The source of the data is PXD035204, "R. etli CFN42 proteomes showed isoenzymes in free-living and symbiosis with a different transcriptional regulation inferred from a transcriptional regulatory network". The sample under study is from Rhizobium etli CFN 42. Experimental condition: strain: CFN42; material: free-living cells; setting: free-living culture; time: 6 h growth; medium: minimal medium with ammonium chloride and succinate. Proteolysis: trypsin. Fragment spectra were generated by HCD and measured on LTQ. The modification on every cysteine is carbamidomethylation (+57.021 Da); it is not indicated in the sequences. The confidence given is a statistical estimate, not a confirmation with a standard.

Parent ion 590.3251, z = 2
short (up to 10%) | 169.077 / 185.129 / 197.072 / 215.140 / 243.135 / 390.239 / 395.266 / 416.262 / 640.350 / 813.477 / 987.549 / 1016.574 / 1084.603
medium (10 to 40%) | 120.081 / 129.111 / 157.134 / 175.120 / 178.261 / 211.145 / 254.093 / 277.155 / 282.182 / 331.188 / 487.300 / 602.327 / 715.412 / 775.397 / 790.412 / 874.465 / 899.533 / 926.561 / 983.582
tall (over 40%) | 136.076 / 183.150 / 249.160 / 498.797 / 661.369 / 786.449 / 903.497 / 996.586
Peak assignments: 175.120 y1 +R; 661.369 y5; 331.188 y5^2; 790.412 y6 +Q(+0.98); 903.497 y7 +L; 1016.574 y8 +I; 277.155 b2 +YI; 390.239 b3 +L; 249.160 a2; 120.081 immonium F; 136.076 immonium Y
Candidate: YILQ(+0.98)PEIFR (0.99)
Mods: deamidation on Q4; Elemental formula: C57H86N12O15; Precursor mass error: +1.8 ppm; Explained intensity: 39%; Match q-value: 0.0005; Protein: UTP--glucose-1-phosphate uridylyltransferase (exoN, Q2K4B9); Location: 211-219